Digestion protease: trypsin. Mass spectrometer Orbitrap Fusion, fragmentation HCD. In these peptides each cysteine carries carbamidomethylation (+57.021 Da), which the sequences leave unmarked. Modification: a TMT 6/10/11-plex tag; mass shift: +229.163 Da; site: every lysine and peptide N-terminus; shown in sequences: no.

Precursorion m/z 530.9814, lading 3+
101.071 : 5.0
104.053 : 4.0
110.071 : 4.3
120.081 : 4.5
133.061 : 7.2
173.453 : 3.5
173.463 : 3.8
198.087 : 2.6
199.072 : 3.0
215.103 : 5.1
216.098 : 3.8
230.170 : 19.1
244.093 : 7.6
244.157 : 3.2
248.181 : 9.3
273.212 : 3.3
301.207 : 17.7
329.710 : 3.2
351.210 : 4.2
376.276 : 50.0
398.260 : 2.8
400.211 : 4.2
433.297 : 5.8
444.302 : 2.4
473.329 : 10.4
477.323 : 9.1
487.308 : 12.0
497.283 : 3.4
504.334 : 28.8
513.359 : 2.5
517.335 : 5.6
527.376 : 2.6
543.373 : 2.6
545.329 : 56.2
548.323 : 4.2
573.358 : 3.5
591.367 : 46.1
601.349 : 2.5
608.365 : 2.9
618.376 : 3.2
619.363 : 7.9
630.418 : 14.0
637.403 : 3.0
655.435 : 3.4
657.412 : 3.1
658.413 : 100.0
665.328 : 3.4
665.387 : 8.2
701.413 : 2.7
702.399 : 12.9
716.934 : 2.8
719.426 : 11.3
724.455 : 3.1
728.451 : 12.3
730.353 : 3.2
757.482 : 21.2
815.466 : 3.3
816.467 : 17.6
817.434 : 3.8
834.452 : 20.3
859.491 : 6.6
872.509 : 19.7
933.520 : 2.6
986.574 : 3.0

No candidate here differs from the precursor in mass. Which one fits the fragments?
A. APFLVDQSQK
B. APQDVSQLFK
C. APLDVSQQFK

A: APFLVDQSQK. A count of matched b and y ions gives 12 for A, 3 for B and 3 for C.

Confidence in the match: 99%
Annotation: 101.071 Imm-Q; 120.081 Imm-F; 198.087 internal-QS-H2O; 215.103 internal-VD; 216.098 internal-QS; 230.170 whole tag; 244.093 internal-DQ; 244.157 y(2)-NH3^2; 273.212 a(1); 301.207 b(1); 351.210 y(4)-H2O^2; 376.276 y(1); 398.260 b(2); 487.308 y(2)-NH3; 504.334 y(2); 517.335 a(3); 545.329 b(3); 573.358 y(3)-H2O; 591.367 y(3); 630.418 a(4); 658.413 b(4); 701.413 y(4)-H2O; 702.399 y(4)-NH3; 719.426 y(4); 757.482 b(5); 834.452 y(5); 872.509 b(6); 933.520 y(6)